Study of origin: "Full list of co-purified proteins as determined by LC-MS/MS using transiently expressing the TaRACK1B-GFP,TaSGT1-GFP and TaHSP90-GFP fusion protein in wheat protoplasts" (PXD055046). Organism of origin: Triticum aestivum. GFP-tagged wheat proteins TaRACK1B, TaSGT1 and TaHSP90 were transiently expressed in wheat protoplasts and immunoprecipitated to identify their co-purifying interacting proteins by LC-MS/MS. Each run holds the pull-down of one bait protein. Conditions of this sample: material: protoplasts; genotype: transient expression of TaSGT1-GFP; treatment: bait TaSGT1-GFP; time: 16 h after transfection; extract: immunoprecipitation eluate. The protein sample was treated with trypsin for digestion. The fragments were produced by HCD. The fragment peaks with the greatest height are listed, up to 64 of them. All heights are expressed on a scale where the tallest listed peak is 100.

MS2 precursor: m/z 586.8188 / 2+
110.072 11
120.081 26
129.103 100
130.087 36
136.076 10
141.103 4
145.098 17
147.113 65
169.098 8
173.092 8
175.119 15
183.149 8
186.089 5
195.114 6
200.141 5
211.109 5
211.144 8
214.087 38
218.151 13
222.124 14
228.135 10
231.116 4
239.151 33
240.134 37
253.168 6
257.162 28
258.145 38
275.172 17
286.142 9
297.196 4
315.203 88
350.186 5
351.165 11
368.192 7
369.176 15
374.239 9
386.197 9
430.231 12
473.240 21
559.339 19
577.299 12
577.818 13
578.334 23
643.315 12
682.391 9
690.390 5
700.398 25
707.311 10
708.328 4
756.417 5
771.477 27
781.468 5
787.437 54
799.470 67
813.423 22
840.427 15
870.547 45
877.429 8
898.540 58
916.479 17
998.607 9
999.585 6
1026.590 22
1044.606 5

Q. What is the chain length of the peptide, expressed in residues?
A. It has 10 residues.

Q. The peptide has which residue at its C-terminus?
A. That is lysine (K).

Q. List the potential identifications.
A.
- QKEPLFDPAK (99%)

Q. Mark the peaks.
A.
120.081  Imm-F
129.103  y1-H2O
130.087  y1-NH3
141.103  internal PA-CO
147.113  y1
169.098  internal PA
183.149  internal PL-CO
200.141  y2-H2O
211.144  internal PL
218.151  y2
239.151  b2-H2O
240.134  b2-NH3
257.162  b2
258.145  internal KE
297.196  y3-H2O
315.203  y3
368.192  b3-H2O
369.176  b3-NH3
430.231  y4
473.240  internal PLFD
577.299  y5
577.818  precursor-H2O^2+
578.334  b5-H2O
690.390  y6
787.437  y7
840.427  b7-H2O
916.479  y8

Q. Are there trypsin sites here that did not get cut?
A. Number missed: 1, directly after K2.

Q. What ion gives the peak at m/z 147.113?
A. Assignment for m/z 147.113: y1, i.e. the last residue (K), charge 1+.

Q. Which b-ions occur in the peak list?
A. b2.